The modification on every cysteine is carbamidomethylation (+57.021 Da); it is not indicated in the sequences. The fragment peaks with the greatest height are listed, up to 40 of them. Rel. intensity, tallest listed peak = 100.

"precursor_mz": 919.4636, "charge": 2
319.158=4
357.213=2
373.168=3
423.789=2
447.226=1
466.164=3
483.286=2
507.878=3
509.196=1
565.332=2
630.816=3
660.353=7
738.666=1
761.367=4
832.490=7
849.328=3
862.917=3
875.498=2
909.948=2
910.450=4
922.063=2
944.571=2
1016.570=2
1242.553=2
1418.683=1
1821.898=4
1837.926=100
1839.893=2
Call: LKDTYSNQEVEVIDGK
Conf.: 0.90
Modified residues: none
Calculated mass: 1836.9105 Da
Explained intensity: 68%
From protein: Candidate alpha glycosidase Glycoside hydrolase family 13 (Fjoh_1398, A5FK35)
Stretches of unproven order: K2-D3, T4-V10, E11-I13, D14-K16
Fragment assignments:
m/z 319.158: y3
m/z 660.353: y6
m/z 862.917: y15^2
m/z 357.213: b3
m/z 910.450: p-H2O^2
m/z 1837.926: p

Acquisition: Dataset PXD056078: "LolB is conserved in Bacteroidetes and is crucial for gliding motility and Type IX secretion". Origin (species): Flavobacterium johnsoniae. Proteolytic enzyme: trypsin. The peptides were measured on timsTOF Pro.